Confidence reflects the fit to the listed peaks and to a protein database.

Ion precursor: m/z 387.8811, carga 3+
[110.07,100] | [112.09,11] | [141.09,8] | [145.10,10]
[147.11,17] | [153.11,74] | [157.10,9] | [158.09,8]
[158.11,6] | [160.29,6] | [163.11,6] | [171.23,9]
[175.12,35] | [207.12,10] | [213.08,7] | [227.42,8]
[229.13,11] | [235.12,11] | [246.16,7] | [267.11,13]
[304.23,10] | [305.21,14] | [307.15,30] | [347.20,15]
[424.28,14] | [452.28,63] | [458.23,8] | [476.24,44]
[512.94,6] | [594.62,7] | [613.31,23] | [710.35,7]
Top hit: [iTRAQ8plex]-FPHETAR
Assignment confidence: very high
Modified residues: an iTRAQ 8-plex tag on the N-terminus
Elemental formula: C45[13C]7H80N15[15N]O14
Calculated monoisotopic mass: 1160.6245 Da
Precursor mass error: -2.6 ppm
Share of listed intensity explained: 70%
Bond coverage: 6 of 6
Precursor neutral mass: 1160.621 Da
Peaks accounted for:
imm H: 110.07
imm R-NH3: 112.09
y1-NH3+: 158.09
y1+: 175.12
PH-CO internal: 207.12
y2-NH3+: 229.13
PH internal: 235.12
y2+: 246.16
HE internal: 267.11
cleaved tag: 305.21
y5++: 307.15
y3+: 347.20
a1+: 424.28
b1+: 452.28
y4-H2O+: 458.23
y4+: 476.24
y5+: 613.31
y6+: 710.35

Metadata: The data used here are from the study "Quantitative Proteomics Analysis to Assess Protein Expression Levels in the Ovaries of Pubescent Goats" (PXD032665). Organism(s): Capra hircus. Sample conditions: strain: Anhui white goat; material: ovary; itraq mix: prepubertal and pubertal ovaries. The protein sample was treated with trypsin for digestion. Mass spectrometer used: Q Exactive HF.